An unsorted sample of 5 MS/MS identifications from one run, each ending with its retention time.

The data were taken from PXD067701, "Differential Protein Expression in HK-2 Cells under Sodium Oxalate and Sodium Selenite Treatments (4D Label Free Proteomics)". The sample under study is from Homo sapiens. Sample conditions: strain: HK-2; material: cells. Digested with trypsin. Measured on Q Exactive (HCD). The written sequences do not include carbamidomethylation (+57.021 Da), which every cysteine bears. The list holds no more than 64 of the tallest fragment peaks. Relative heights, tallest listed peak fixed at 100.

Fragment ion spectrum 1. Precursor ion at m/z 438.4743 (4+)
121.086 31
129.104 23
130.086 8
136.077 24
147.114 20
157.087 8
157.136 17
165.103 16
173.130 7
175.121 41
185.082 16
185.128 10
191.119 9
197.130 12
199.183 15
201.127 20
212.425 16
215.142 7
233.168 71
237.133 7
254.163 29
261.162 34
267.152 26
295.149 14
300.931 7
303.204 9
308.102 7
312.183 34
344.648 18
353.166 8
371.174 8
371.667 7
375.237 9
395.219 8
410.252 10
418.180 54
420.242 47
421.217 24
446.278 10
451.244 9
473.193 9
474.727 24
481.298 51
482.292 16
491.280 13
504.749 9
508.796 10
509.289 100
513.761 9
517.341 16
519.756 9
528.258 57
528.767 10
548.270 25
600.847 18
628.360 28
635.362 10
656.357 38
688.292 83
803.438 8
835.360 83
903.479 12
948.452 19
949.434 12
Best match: RPPSAFFLFCSEHR [very high]
Explained peaks:
- y1, 175.121
- internal-FL-CO, 233.168
- b2-NH3, 237.133
- b2, 254.163
- internal-FL, 261.162
- y2-NH3, 295.149
- y2, 312.183
- y5²⁺, 344.648
- y6²⁺, 418.180
- b4-H2O, 420.242
- b4-NH3, 421.217
- y7²⁺, 474.727
- b5-H2O, 491.280
- b5, 509.289
- y4, 528.258
- y8²⁺, 548.270
- a6, 628.360
- b6, 656.357
- y5, 688.292
- b7, 803.438
- y6, 835.360
- y7, 948.452
RT: 52.9 min

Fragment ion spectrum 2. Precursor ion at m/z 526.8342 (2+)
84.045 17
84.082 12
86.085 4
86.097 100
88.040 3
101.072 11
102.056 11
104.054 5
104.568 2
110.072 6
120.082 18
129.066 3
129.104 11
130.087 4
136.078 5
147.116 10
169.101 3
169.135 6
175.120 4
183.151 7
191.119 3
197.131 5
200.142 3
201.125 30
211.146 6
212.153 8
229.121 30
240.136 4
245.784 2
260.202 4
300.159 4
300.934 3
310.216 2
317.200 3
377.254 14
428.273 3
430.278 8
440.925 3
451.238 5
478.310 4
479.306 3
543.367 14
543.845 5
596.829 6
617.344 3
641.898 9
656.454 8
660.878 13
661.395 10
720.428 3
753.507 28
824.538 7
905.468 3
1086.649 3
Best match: DLAPLLLAAR [very high]
Explained peaks:
- imm(L/I), 86.097
- a1, 88.040
- internal-AP, 169.101
- y1, 175.120
- internal-PL-CO, 183.151
- a2, 201.125
- internal-PL, 211.146
- b2, 229.121
- b3, 300.159
- y3, 317.200
- y7²⁺, 377.254
- y4, 430.278
- y5, 543.367
- y6, 656.454
- y7, 753.507
- y8, 824.538
RT: 96.9 min

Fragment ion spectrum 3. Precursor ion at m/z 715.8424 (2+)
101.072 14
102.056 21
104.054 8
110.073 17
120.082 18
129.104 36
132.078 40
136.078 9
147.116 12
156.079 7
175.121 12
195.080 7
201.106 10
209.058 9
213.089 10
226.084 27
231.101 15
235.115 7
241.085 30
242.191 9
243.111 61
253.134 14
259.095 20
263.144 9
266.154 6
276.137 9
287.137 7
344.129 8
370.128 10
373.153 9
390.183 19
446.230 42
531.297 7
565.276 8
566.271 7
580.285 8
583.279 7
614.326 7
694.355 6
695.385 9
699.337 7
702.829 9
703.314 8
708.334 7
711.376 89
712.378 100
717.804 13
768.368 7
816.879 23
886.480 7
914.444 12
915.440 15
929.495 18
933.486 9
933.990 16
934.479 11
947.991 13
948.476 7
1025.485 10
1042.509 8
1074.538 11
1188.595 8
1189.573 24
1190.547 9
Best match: NQFQSDPPAPSDK [very high]
Explained peaks:
- imm(Q), 101.072
- imm(F), 120.082
- y1-H2O, 129.104
- y1, 147.116
- b2-NH3, 226.084
- b2, 243.111
- internal-PPA, 266.154
- b3-NH3, 373.153
- b3, 390.183
- y4, 446.230
- y6, 614.326
- y7-NH3, 694.355
- y7, 711.376
RT: 17.8 min

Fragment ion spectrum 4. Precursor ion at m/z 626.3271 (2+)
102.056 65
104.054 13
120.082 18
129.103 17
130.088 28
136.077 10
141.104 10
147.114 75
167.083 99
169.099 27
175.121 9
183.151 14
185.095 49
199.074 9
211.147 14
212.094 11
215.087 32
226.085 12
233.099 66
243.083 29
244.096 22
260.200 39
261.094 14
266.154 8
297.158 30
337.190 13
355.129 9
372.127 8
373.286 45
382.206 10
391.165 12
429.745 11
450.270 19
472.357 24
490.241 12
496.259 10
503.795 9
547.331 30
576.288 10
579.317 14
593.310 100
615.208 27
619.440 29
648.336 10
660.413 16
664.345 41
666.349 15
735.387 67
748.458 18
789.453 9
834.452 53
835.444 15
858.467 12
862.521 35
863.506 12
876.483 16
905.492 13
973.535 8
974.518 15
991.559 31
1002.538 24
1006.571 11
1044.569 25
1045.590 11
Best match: EMENEFVLIK [very high]
Explained peaks:
- a1, 102.056
- imm(M), 104.054
- imm(F), 120.082
- y1-H2O, 129.103
- y1-NH3, 130.088
- y1, 147.114
- a2, 233.099
- b2-H2O, 243.083
- y2, 260.200
- b2, 261.094
- b3-H2O, 372.127
- y3, 373.286
- internal-NEF, 391.165
- y4, 472.357
- b5-H2O, 615.208
- y6, 748.458
- y7, 862.521
- y8-H2O, 973.535
- y8-NH3, 974.518
- y8, 991.559
RT: 65.7 min

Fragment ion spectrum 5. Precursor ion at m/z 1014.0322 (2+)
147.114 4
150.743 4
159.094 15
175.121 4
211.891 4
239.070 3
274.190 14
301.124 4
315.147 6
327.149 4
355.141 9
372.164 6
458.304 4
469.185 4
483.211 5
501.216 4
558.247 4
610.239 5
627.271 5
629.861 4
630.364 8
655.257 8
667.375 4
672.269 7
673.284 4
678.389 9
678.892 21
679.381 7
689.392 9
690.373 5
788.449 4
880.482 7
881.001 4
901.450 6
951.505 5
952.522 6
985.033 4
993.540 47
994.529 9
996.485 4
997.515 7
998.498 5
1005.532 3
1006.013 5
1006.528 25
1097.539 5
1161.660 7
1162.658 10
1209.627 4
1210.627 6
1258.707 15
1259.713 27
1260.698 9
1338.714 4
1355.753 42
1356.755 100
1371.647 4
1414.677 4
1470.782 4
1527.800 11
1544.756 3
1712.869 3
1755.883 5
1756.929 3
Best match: EGWQGNPPPIYVGSSPTLK [very high]
Explained peaks:
- y1, 147.114
- imm(W), 159.094
- b3-H2O, 355.141
- y4, 458.304
- b4-H2O, 483.211
- b4, 501.216
- y12²⁺, 629.861
- b6-NH3, 655.257
- b6, 672.269
- y13²⁺, 678.389
- y7, 689.392
- y8, 788.449
- y9, 951.505
- y11, 1161.660
- y12, 1258.707
- y13-NH3, 1338.714
- y13, 1355.753
RT: 70.2 min